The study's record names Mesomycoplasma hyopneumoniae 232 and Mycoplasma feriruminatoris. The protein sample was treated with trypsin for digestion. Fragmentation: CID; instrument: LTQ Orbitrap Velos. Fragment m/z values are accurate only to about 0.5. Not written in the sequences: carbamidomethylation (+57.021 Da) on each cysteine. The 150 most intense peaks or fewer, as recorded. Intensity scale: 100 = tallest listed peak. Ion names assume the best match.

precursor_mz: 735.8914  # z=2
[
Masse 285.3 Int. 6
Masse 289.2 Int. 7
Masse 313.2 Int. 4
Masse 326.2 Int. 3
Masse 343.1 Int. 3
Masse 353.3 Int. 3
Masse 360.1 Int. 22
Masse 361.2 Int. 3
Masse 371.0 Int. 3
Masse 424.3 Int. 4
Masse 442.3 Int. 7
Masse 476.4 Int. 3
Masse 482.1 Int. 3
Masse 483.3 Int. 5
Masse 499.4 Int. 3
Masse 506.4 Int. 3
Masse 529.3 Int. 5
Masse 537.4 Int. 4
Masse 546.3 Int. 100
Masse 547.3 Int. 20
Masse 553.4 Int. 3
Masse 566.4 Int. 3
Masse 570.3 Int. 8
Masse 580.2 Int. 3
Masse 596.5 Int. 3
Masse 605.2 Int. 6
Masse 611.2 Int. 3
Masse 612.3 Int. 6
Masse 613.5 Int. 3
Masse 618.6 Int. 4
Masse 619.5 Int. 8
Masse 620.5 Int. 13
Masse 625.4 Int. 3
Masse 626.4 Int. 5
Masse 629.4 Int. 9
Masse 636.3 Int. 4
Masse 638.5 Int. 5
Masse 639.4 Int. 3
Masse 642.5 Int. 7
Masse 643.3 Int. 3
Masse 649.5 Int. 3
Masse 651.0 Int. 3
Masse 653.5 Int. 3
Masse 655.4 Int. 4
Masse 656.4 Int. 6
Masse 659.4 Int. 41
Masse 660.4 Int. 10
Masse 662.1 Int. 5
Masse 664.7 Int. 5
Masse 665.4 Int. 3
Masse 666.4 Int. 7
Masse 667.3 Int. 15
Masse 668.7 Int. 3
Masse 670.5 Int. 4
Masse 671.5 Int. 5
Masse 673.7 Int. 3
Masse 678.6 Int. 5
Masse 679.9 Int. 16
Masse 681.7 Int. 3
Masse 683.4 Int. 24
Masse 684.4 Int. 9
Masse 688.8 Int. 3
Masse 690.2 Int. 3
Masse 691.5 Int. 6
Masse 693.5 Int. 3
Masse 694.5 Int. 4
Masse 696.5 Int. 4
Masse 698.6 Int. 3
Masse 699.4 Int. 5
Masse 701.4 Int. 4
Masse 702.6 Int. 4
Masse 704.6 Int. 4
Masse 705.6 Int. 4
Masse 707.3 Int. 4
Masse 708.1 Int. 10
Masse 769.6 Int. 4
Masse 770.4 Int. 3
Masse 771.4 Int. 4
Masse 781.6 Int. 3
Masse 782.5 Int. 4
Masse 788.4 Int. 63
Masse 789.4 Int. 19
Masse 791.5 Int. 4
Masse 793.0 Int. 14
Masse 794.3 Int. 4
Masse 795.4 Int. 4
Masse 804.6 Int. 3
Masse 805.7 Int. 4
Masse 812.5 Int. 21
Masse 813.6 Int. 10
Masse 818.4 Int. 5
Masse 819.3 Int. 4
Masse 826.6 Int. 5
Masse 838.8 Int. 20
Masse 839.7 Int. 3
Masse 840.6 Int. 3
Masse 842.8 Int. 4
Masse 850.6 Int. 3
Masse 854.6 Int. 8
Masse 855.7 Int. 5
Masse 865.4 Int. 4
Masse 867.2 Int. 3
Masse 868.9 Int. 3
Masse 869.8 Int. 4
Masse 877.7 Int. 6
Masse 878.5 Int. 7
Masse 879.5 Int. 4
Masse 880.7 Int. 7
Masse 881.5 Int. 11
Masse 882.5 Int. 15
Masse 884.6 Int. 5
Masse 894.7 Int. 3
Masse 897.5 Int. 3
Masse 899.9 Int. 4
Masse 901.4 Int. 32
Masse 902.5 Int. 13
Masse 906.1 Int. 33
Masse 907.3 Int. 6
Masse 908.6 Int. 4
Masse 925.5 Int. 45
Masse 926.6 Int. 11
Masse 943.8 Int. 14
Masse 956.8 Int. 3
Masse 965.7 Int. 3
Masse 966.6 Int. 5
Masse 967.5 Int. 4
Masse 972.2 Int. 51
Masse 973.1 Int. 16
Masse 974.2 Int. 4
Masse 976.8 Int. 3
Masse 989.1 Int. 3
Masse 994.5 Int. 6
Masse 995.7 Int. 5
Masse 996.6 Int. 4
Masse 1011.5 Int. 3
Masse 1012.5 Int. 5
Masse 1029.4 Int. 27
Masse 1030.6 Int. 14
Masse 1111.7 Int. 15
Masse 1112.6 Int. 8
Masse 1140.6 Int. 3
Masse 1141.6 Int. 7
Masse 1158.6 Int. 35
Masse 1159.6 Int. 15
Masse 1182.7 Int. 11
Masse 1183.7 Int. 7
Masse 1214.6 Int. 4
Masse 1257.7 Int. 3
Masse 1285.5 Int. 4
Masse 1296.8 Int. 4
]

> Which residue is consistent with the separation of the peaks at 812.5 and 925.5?
The residue matching the gap of 113.0 is leucine or isoleucine (L/I), residue mass 113.1.

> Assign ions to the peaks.
y4 546.3, y6 788.4, b9 925.5, y5 659.4, y9 1158.6, y7 901.4, y8 1029.4, b7 683.4, y3 360.1, b8 812.5, y4 iso1 547.3, y6 iso1 789.4, b10 1111.7, y9 iso1 1159.6, y8 iso1 1030.6, y7 iso1 902.5, y10-18^2+ 620.5, b11 1182.7, b9 iso1 926.6, y5 iso1 660.4, b8 iso1 813.6, b7 iso1 684.4, y10^2+ 629.4, b10 iso1 1112.6, b6 570.3, y2 289.2, y9-17 1141.6, b7-17 666.4, b5 442.3, b11 iso1 1183.7, y8-17 1012.5, y4-17 529.3, b4 313.2, y6-17 771.4, b5-18 424.3, b7-18 665.4, y3 iso1 361.2, y10 1257.7

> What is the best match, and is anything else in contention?
1) AAAVEQLEIWANR, probability 99%

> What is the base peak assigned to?
m/z 546.3 is identified as y4, representing the last 4 residues (WANR), charge 1+.

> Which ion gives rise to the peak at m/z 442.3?
That peak, m/z 442.3, is b5: the first 5 residues (AAAVE), charge 1+.